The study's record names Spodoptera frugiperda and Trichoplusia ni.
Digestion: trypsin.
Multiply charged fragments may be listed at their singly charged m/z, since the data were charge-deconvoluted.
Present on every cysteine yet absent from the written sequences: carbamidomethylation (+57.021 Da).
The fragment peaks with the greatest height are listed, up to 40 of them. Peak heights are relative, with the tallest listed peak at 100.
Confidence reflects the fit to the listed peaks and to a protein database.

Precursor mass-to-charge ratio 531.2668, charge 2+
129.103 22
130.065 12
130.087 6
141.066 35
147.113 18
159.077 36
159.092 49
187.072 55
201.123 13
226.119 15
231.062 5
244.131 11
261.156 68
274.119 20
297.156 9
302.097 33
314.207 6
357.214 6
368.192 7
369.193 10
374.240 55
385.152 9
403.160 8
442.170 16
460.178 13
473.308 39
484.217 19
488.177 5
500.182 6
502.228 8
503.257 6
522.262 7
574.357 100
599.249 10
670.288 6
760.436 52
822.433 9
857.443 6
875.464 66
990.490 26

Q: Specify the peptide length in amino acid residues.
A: It has 9 residues.

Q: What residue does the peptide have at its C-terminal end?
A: Residue: lysine (K).

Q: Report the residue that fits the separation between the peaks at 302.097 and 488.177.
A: The residue mass of tryptophan (W) is 186.079, which matches the gap of 186.080.

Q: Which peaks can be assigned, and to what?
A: y1 +K = 147.11 | y2 +N = 261.16 | y3 +I = 374.24 | y4 +V = 473.31 | y5 +T = 574.36 | y6 +W = 760.44 | y7 +D = 875.46 | y8 +D = 990.49 | b2 +AD = 187.07 | b3 +D = 302.10 | b4 +W = 488.18 | y1-H2O = 129.10 | y1-NH3 = 130.09 | y2-NH3 = 244.13 | y3-NH3 = 357.21 | b6-H2O = 670.29 | a2 = 159.08 | parent-H2O++ = 522.26 | int. TV = 201.12 | int. DD = 231.06 | int. TVI = 314.21 | int. DWT-H2O = 385.15 | int. DWT = 403.16 | int. DWTV = 502.23 | imm W = 159.09

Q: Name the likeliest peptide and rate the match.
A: ADDWTVINK
P(correct): 0.99
Other possibilities: n/a

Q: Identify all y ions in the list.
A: y1, y2, y3, y4, y5, y6, y7 and y8.

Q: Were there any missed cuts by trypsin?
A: None were missed.

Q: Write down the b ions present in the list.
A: b2, b3 and b4.